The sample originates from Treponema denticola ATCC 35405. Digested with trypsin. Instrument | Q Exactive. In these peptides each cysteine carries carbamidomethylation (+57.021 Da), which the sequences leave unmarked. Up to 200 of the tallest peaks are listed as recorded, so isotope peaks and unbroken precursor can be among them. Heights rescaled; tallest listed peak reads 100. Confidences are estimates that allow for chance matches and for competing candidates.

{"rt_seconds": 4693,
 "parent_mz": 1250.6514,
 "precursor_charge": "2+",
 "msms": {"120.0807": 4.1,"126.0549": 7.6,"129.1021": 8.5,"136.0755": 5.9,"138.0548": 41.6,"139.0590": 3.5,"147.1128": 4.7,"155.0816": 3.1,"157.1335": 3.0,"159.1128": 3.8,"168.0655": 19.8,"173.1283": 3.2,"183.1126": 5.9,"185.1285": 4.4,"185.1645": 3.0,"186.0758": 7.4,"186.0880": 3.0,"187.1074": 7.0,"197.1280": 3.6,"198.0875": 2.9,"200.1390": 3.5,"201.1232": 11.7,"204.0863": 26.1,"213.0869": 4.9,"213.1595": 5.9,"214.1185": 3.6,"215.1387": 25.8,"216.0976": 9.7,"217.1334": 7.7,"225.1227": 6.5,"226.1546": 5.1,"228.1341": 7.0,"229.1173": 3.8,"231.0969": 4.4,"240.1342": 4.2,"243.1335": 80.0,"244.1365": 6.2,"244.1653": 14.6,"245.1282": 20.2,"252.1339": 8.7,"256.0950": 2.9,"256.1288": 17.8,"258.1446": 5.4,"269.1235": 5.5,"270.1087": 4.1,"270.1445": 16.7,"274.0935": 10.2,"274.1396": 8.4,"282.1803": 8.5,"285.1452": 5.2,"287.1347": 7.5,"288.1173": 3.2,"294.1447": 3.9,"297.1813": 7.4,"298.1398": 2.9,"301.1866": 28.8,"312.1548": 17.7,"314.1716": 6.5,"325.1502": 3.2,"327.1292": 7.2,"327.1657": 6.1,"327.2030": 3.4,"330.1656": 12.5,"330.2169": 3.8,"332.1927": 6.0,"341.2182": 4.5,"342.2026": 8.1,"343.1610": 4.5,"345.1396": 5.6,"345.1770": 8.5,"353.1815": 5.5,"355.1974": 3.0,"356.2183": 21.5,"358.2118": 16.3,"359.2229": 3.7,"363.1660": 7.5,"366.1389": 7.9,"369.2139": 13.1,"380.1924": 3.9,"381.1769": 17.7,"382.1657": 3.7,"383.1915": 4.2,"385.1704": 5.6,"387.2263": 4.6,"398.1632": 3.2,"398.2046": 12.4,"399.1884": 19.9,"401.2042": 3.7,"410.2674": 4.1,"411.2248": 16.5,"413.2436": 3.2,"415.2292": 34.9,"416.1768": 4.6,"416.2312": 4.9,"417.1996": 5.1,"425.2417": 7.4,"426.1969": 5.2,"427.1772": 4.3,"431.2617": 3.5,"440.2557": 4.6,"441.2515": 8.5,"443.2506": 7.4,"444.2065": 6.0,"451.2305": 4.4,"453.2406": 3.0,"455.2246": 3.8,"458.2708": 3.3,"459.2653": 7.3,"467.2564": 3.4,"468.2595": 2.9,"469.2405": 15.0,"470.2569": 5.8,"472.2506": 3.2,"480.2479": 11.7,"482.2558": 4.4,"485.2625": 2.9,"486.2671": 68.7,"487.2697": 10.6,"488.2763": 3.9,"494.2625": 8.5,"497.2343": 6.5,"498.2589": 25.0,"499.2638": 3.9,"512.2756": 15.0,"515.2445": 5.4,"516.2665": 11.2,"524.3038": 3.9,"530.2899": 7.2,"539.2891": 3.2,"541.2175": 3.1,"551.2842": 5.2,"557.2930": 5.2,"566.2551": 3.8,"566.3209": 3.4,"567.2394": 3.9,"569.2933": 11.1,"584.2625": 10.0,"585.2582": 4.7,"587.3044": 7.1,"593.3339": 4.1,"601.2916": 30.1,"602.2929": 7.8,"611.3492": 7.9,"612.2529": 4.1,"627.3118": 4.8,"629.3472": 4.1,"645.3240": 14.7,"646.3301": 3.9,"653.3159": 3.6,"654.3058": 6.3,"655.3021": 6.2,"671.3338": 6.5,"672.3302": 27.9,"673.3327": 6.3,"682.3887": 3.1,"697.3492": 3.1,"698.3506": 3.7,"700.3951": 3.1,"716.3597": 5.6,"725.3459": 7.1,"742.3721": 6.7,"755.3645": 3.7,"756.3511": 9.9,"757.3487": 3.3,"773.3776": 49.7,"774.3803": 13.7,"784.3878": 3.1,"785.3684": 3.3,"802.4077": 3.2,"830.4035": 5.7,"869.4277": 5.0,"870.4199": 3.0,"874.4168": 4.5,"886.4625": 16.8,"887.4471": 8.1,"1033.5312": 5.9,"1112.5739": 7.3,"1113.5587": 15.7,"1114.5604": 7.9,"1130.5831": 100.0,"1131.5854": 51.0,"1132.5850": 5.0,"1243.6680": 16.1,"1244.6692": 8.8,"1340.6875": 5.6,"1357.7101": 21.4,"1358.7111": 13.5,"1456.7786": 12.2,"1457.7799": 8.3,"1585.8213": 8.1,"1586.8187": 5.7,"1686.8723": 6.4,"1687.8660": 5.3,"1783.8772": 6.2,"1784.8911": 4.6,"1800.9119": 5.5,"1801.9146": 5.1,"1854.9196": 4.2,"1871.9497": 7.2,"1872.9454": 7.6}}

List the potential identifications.
IELSSVANTEVNLPFITADANGPK (0.99)

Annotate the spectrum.
1130.5831: y11
243.1335: b2
486.2671: y5
1131.5854: y11 M+1
773.3776: y8
415.2292: y4
601.2916: y6
301.1866: y3
672.3302: y7
215.1387: a2
356.2183: b3
1357.7101: y13
245.1282: PF internal
256.1288: SSV-18 internal
312.1548: ELS-18 internal
886.4625: y9
358.2118: LPF internal
1243.6680: y12
1113.5587: y11-17
469.2405: y5-17
512.2756: b5-18
645.3240: PFITAD internal
244.1653: y2
774.3803: y8 M+1
1358.7111: y13 M+1
330.1656: ELS internal
398.2046: y4-17
1456.7786: y14
201.1232: LS internal
487.2697: y5 M+1
584.2625: y6-17
756.3511: y8-17
216.0976: NT internal
1244.6692: y12 M+1
345.1770: SSVA internal
129.1021: y1-18
274.1396: SSV internal
1457.7799: y14 M+1
1585.8213: y15
1114.5604: y11-17 M+1
602.2929: y6 M+1
217.1334: PF-28 internal
1872.9454: y18 M+1
287.1347: ANT internal
425.2417: b4-18
443.2506: b4
1112.5739: y11-18
1871.9497: y18
327.1292: NTE-18 internal
228.1341: NL internal
187.1074: SV internal
225.1227: b2-18
1686.8723: y16
673.3327: y7 M+1
244.1365: b2 M+1
1783.8772: y17-17
444.2065: NTEV internal
1033.5312: y10
183.1126: LS-18 internal
1586.8187: y15 M+1
345.1396: NTE internal
1340.6875: y13-17
269.1235: NGP internal
1800.9119: y17
258.1446: SVA internal
1687.8660: y16 M+1
1801.9146: y17 M+1
226.1546: y2-18
417.1996: ELSS internal
869.4277: y9-17
1132.5850: y11 M+2
416.2312: y4 M+1
213.0869: TE-18 internal
147.1128: y1
1784.8911: y17-17 M+1
416.1768: ANTE internal
387.2263: LSSV internal
343.1610: EVN internal
231.0969: TE internal
240.1342: SVA-18 internal
1854.9196: y18-17
629.3472: b6
120.0807: Imm-F
270.1087: TAD-18 internal
488.2763: y5 M+2
646.3301: PFITAD internal M+1
159.1128: SV-28 internal
229.1173: EV internal
755.3645: y8-18
401.2042: ITAD internal
214.1185: VN internal
200.1390: NL-28 internal
327.2030: VNL internal
757.3487: y8-17 M+1
325.1502: EVN-18 internal
288.1173: TAD internal
173.1283: LS-28 internal
155.0816: GP internal
186.0880: AN internal
198.0875: NT-18 internal

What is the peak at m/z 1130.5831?
m/z 1130.5831 is due to y11, that is, the last 11 residues (PFITADANGPK), charge 1+.

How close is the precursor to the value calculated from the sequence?
Referenced to the computed m/z of 1250.6501, the error is +1.0 ppm.

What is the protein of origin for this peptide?
Chaperone protein DnaK (dnaK, Q73Q16), residues 265 to 288.

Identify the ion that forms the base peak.
The annotation at m/z 1130.5831 is y11, which stands for the last 11 residues (PFITADANGPK), charge 1+.